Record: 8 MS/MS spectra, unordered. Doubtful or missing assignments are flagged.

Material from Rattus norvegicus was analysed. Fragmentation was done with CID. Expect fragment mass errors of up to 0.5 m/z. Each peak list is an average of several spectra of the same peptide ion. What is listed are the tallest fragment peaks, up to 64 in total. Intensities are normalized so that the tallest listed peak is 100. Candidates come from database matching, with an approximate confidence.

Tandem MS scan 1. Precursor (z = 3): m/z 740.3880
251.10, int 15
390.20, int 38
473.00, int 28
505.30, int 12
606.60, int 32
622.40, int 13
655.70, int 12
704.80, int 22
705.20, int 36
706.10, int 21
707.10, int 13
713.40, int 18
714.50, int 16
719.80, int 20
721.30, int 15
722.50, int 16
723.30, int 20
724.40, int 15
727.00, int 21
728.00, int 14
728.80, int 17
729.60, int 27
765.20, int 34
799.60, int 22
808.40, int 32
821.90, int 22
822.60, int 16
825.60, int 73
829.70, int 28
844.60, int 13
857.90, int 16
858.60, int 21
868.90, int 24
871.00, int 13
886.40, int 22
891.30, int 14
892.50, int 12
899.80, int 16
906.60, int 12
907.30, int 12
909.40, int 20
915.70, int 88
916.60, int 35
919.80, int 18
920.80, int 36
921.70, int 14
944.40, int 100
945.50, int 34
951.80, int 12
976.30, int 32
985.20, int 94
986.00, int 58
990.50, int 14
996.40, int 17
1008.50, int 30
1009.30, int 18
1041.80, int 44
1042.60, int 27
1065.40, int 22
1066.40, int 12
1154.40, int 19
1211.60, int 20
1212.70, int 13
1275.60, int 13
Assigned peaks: 251.10: b2; 390.20: y3; 505.30: y4; 606.60: y11(2+); 622.40: b5; 655.70: y12(2+); 799.60: y14(2+); 808.40: b6; 857.90: b15(2+); 906.60: b16-H2O(2+); 909.40: b7; 915.70: b16(2+); 920.80: y16(2+); 944.40: y8; 945.50: y8 iso1; 985.20: y17(2+); 990.50: b8-H2O; 1008.50: b8 or b17(2+); 1041.80: y18(2+); 1065.40: b9; 1066.40: b9 iso1; 1211.60: y11; 1212.70: y11 iso1; 1275.60: b11
Rank 1: HLELEWTVGPIPVKDDWGK, 0.99
PTMs: none
Intensity explained: 46%
Residues the ladder does not order: L4-E5, P10-I11, P12-D15, W17-K19

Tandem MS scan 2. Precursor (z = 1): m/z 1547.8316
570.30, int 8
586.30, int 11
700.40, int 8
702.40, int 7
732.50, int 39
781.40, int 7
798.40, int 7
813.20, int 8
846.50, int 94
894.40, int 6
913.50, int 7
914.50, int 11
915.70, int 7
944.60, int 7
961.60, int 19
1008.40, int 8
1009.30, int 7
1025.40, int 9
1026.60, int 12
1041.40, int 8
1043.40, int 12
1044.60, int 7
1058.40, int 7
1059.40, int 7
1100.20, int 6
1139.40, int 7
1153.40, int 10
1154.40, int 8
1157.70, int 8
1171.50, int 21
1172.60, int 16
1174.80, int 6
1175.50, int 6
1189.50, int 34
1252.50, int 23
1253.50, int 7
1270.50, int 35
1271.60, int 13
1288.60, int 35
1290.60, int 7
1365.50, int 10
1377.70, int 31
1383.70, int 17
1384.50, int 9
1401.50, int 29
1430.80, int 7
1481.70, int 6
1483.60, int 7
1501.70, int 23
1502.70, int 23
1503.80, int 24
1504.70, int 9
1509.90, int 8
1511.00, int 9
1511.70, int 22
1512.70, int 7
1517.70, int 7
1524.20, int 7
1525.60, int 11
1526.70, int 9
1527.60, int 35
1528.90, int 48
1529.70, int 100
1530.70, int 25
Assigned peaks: 732.50: y6; 798.40: b8-H2O; 846.50: y7; 961.60: y8; 1008.40: b10-H2O; 1009.30: b10-H2O iso1; 1026.60: b10; 1171.50: b11-H2O; 1172.60: b11-H2O iso1; 1189.50: b11 or y10; 1270.50: b12-H2O; 1271.60: b12-H2O iso1; 1288.60: b12; 1377.70: y12; 1383.70: b13-H2O; 1384.50: b13-H2O iso1; 1529.70: precursor-H2O
Rank 1: IGSTVEDNPLYVLK, 0.95
PTMs: none
Intensity explained: 47%
Residues the ladder does not order: I1-G2, S3-E6, P9-L10, Y11-V12, L13-K14

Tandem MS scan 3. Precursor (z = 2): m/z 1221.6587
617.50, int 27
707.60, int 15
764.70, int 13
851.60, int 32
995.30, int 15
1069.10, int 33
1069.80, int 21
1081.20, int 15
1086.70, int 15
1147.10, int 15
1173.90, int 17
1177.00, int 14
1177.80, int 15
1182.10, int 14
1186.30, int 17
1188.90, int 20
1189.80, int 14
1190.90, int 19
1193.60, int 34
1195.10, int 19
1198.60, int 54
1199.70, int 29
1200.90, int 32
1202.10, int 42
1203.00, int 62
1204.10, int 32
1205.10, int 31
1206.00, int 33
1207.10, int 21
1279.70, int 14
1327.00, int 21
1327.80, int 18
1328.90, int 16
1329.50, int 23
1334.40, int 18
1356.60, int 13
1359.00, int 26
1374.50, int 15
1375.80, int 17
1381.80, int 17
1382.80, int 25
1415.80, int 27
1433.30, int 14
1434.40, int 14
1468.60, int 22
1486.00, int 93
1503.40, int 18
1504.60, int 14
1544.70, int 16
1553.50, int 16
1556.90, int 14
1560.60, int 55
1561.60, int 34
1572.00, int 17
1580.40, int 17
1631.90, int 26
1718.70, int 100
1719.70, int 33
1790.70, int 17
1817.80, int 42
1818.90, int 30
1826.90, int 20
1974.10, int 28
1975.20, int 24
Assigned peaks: 617.50: y5; 851.60: y7; 1198.60: y10-H2O or a14; 1329.50: y11; 1356.60: b15-NH3; 1560.60: y14; 1561.60: y14 iso1; 1631.90: y15; 1718.70: y16; 1719.70: y16 iso1; 1817.80: y17; 1818.90: y17 iso1; 1974.10: y19; 1975.20: y19 iso1
Rank 1: LGLANGVVSAGSSIFSMSFPFLIK, 0.90
PTMs: none
Intensity explained: 32%
Residues the ladder does not order: L1-N5, G6-V7, G11-S13, I14-M17, S18-F19, P20-K24

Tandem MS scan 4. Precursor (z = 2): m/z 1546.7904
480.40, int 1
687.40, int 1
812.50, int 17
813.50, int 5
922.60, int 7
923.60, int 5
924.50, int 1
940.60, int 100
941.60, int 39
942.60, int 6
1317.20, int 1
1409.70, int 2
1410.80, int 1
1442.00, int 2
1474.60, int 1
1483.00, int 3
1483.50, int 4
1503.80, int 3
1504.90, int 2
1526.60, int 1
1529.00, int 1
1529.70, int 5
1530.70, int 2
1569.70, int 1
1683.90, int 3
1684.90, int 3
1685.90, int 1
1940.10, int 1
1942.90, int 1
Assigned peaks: 687.40: y5; 922.60: y7-H2O; 940.60: y7; 941.60: y7 iso1; 1409.70: y12; 1410.80: y12 iso1; 1442.00: y25(2+); 1683.90: b15; 1684.90: b15 iso1
Rank 1: IPEQSVLLLHAC(+57.02)AHNPTGVDPRPEQWK, 0.60 or something unlisted, 0.40

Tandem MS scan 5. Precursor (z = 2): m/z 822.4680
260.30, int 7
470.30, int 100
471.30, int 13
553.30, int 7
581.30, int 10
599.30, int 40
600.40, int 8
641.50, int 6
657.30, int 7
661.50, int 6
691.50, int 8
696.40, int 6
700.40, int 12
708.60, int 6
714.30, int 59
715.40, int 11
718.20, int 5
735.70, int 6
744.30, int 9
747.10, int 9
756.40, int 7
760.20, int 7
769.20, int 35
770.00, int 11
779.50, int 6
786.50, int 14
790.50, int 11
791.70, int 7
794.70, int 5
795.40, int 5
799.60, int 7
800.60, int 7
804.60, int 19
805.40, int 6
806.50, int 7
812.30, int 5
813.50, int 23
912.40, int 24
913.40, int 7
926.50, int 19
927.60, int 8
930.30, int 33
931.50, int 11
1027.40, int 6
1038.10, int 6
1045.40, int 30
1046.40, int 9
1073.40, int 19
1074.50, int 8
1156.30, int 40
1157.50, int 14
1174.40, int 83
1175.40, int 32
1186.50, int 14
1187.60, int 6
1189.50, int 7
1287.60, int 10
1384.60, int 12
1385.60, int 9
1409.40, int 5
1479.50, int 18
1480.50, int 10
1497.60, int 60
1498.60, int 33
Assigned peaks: 260.30: y2; 470.30: y4; 471.30: y4 iso1; 553.30: b6-H2O; 581.30: y5-H2O; 599.30: y5; 600.40: y5 iso1; 696.40: y6-H2O; 714.30: y6; 715.40: y6 iso1; 718.20: b7; 744.30: y13(2+); 795.40: y7-H2O; 912.40: b9-H2O; 913.40: b9-H2O iso1; 926.50: y8; 927.60: y8 iso1; 930.30: b9; 1027.40: b10-H2O; 1045.40: b10; 1046.40: b10 iso1; 1073.40: y9; 1074.50: y9 iso1; 1174.40: b11; 1175.40: b11 iso1; 1186.50: y10; 1187.60: y10 iso1; 1287.60: y11; 1384.60: b13; 1385.60: b13 iso1; 1479.50: b14-H2O; 1480.50: b14-H2O iso1; 1497.60: b14; 1498.60: b14 iso1
Rank 1: GVSLTLM(+15.99)LVDEPLLK, 0.99
PTMs: oxidation on M7
Intensity explained: 70%
Residues the ladder does not order: G1-V2, S3-L4, L8-V9, P12-L13

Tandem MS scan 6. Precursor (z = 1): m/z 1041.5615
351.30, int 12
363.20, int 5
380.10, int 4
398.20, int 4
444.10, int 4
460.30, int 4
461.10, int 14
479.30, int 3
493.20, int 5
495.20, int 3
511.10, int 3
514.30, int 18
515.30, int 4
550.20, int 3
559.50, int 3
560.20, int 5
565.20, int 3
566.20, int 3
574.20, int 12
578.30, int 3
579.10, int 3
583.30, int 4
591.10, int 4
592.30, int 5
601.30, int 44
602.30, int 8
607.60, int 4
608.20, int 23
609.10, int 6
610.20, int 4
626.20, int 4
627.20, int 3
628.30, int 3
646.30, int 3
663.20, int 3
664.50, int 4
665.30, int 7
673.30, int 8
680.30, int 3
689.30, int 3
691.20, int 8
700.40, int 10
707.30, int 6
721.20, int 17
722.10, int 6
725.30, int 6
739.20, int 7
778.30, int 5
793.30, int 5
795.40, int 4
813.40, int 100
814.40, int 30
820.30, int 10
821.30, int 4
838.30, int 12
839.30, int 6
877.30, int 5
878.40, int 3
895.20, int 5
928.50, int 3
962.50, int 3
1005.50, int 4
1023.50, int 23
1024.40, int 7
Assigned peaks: 351.30: y3; 514.30: y4; 515.30: y4 iso1; 601.30: y5; 602.30: y5 iso1; 673.30: b6-H2O; 700.40: y6; 813.40: y7; 814.40: y7 iso1; 820.30: b7-H2O; 821.30: b7-H2O iso1; 838.30: b7; 839.30: b7 iso1; 1023.50: precursor-H2O
Rank 1: LDLVSYFGK, 0.99
PTMs: none
Intensity explained: 52%
Residues the ladder does not order: L1-D2, G8-K9

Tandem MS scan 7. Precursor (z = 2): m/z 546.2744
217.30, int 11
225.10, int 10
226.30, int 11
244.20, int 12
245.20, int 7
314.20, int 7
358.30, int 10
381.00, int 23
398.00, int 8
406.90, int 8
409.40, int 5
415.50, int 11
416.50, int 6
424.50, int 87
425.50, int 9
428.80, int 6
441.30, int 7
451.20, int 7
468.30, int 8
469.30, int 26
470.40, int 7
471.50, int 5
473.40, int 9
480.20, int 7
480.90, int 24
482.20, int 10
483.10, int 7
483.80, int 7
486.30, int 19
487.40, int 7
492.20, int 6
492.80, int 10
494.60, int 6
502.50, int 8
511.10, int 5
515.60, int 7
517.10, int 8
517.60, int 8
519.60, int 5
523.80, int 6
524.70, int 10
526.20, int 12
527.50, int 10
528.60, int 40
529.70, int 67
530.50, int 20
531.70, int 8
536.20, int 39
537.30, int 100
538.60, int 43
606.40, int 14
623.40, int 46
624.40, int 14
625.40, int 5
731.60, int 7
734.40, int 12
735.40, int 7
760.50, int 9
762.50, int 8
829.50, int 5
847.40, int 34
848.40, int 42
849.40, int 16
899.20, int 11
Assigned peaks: 217.30: a2; 244.20: y2; 245.20: b2; 314.20: b3-H2O; 358.30: y3; 381.00: y6(2+); 424.50: y7(2+); 441.30: a4; 451.20: b4-H2O; 468.30: y4-H2O; 469.30: b4; 470.40: b4 iso1; 473.40: b8(2+); 480.90: y8(2+); 486.30: y4; 487.40: y4 iso1; 537.30: precursor-H2O(2+); 606.40: b5; 623.40: y5; 624.40: y5 iso1; 734.40: b6; 735.40: b6 iso1; 760.50: y6; 829.50: y7-H2O; 847.40: y7; 848.40: b7; 849.40: b7 iso1
Rank 1: MISHHQNPK, 0.99
PTMs: none
Intensity explained: 55%
Residues the ladder does not order: none

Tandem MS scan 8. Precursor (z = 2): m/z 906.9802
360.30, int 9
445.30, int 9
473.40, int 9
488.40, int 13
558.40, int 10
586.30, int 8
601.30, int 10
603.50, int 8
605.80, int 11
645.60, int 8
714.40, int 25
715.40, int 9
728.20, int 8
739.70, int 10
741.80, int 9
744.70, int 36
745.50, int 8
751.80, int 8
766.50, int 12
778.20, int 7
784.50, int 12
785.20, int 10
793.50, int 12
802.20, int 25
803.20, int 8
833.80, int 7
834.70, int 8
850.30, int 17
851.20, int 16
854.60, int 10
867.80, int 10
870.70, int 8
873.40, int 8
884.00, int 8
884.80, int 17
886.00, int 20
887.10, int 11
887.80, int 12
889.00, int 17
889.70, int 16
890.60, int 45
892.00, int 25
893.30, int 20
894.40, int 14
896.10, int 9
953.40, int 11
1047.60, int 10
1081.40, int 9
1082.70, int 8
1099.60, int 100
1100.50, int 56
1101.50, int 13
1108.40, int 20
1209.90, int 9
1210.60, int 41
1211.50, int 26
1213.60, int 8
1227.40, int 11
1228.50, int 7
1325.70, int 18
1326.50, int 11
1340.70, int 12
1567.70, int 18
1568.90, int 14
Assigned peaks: 445.30: a4; 473.40: b4; 488.40: y4; 558.40: a5; 603.50: y5; 714.40: b6; 715.40: b6 iso1; 744.70: y12(2+); 766.50: y6; 784.50: b13(2+); 802.20: y13(2+); 833.80: b14(2+); 1047.60: b9; 1099.60: y9; 1100.50: y9 iso1; 1210.60: b10; 1211.50: b10 iso1; 1325.70: b11; 1326.50: b11 iso1; 1340.70: y11; 1567.70: b13
Rank 1: LPDFIQPVHYDLEVK, 0.99
PTMs: none
Intensity explained: 47%
Residues the ladder does not order: L1-P2, I5-Q6, P7-H9, L12-E13